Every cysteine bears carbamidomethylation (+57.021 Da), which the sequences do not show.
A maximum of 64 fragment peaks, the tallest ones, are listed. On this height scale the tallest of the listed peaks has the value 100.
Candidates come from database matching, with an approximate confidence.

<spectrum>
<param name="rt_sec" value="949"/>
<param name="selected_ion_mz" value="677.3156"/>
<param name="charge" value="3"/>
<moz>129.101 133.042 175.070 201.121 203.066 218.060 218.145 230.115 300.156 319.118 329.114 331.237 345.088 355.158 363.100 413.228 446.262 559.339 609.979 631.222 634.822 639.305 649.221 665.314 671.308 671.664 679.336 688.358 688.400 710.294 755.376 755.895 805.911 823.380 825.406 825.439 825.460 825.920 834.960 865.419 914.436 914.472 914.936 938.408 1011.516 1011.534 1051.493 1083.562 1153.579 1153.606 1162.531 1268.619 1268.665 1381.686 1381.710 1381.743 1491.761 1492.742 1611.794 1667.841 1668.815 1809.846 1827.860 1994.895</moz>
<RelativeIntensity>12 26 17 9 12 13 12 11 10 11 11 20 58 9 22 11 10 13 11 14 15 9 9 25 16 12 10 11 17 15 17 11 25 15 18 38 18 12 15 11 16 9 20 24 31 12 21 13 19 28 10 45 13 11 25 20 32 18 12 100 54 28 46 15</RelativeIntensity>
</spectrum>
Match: DSCGTQLDAAWHELDLAK - tentative or DSCGTQIDAAWHELDLAK - tentative
Fragment ions (top candidate): y1-18 129.10 | immonium C(cam) 133.04 | a2 175.07 | y2-17 201.12 | b2 203.07 | internal CG 218.06 | internal TQ 230.12 | internal LDA 300.16 | y3 331.24 | b3-18 345.09 | b3 363.10 | y7^2 413.23 | y4 446.26 | y5 559.34 | b6-18 631.22 | y11^2 634.82 | b6 649.22 | precursor-18^3 671.31 | y6 688.40 | y13^2 755.38 | y14^2 805.91 | y15-18^2 825.41 | y7 825.44 | y15-17^2 825.92 | y16^2 914.44 | y16^2 iso1 914.94 | y8 1011.53 | y10 1153.61 | y11 1268.62 | y12 1381.71 | y13-18 1491.76 | y13-17 1492.74 | y15 1667.84 | y16-18 1809.85 | y16 1827.86

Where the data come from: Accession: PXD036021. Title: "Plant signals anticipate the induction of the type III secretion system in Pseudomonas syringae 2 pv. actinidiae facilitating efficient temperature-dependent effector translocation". The material is from Pseudomonas syringae. Secretome of Pseudomonas syringae pv. actinidiae biovar 3 was compared after 24 h in hrp-inducing minimal medium with or without kiwifruit or tomato leaf extract. The study asks how plant signals and temperature affect type III secretion and protein secretion. Culture supernatants concentrated (3 kDa), acetone precipitated, solubilized in urea/thiourea/CHAPS, trypsin digested; micro-LC C18, TripleTOF 5600+, DDA and DIA (SWATH) label-free. Peptides were produced with trypsin as the protease. The instrument was TripleTOF 5600.